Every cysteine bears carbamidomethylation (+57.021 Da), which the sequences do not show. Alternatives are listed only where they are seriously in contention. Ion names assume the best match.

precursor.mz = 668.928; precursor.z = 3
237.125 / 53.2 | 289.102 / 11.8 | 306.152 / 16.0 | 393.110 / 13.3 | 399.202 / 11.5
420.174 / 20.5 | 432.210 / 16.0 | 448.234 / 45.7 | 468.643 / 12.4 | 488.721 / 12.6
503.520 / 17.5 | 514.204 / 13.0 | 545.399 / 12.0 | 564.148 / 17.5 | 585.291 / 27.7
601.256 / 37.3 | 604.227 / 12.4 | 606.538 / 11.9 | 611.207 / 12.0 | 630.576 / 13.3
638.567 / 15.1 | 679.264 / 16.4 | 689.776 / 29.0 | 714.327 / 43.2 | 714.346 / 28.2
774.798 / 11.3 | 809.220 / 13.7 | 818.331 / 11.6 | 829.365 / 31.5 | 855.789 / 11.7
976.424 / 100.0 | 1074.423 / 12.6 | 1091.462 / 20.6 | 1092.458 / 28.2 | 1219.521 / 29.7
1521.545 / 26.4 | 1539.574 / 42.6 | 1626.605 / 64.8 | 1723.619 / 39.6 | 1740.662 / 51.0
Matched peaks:
* 448.234 = y3
* 585.291 = y4
* 714.327 = y5
* 829.365 = y6
* 976.424 = y7
* 488.721 = y7++
* 1091.462 = y8
* 1219.521 = y9
* 1539.574 = y11
* 1626.605 = y12
* 1740.662 = y13
* 1074.423 = y8-NH3
* 601.256 = y9-H2O++
* 1521.545 = y11-H2O
* 1723.619 = y13-NH3
* 237.125 = a2
Call: TYNSCCQDFDEHCLR 99%
Chemical formula: C80H117N25O30S3; Precursor neutral mass: 2003.762 Da

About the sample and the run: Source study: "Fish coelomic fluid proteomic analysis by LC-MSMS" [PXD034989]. Proteolysis: trypsin. Recorded on timsTOF Pro.